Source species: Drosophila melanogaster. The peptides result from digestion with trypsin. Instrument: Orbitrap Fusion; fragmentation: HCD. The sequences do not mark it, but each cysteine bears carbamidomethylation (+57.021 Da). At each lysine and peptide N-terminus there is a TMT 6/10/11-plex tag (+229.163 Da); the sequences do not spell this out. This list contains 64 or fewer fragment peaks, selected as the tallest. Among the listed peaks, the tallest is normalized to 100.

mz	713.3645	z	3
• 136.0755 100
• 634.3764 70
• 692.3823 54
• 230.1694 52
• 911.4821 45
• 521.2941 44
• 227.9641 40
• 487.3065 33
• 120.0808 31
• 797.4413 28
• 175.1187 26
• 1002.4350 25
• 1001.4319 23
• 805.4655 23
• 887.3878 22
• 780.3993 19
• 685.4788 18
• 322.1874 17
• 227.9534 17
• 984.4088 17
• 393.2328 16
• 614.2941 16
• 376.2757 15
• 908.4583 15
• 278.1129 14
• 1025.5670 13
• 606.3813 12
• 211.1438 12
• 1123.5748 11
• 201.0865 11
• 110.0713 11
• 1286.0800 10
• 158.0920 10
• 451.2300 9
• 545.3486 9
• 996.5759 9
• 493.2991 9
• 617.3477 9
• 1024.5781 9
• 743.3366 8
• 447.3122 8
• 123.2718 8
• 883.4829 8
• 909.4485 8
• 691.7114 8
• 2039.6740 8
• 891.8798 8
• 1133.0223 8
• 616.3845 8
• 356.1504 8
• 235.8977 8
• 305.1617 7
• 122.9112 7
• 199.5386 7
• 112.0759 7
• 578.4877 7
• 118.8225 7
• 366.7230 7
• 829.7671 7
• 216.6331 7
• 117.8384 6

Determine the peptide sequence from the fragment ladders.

The precursor's neutral mass is 2137.072 Da, given m/z 713.3645 and charge 3+.

In the y series, reading runs from the C-terminus and begins at water plus a proton (19.018):
y1 175.1187: +156.1009 = R
y2 322.1874: +147.0687 = F
y3 451.2300: +129.0426 = E
y4 614.2941: +163.0641 = Y
y5 743.3366: +129.0425 = E
y7 887.3878: +144.0512 = perhaps G + S (order unknown)
y8 1001.4319: +114.0441 = N
Delta (MH+ - last y): 1136.65 = a stretch that the mass alone does not identify

b ladder (N-terminus first), start = proton (1.007):
b1 393.2328: +392.2255 = Y with the terminal +229.16
b2 521.2941: +128.0613 = Q
b3 634.3764: +113.0823 = L/I
b4 797.4413: +163.0649 = Y
b5 911.4821: +114.0408 = N

Given the precursor mass, the b ion at 911.4821 and the y ion at 1001.4319 break bonds that are 226.17 apart: a gap consistent with L/I + L/I

That gives YQLYN<gap 226.17>N<gap 144.0512>EYEFR; these steps do not settle the rest. L stands for leucine or isoleucine, which have the same mass.

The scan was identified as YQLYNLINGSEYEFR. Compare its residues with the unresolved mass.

LI accounts for the 226.17 gap (calc. 226.168).
GS accounts for the 144.0512 gap (calc. 144.053).
The peptide's calculated mass is 2137.068 Da.

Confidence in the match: confident
Peak labels:
  175.1187 y1+ +R
  322.1874 y2+ +F
  451.2300 y3+ +E
  614.2941 y4+ +Y
  743.3366 y5+ +E
  887.3878 y7+ +GS
  1001.4319 y8+ +N
  393.2328 b1+ +Y
  521.2941 b2+ +Q
  634.3764 b3+ +L
  797.4413 b4+ +Y
  911.4821 b5+ +N
  158.0920 y1-NH3+
  305.1617 y2-NH3+
  984.4088 y8-NH3+
  617.3477 b3-NH3+
  493.2991 a2+
  606.3813 a3+
  883.4829 a5+
  278.1129 int YN
  120.0808 F immonium
  136.0755 Y immonium
  230.1694 intact tag
  1002.4350 y8+ isotope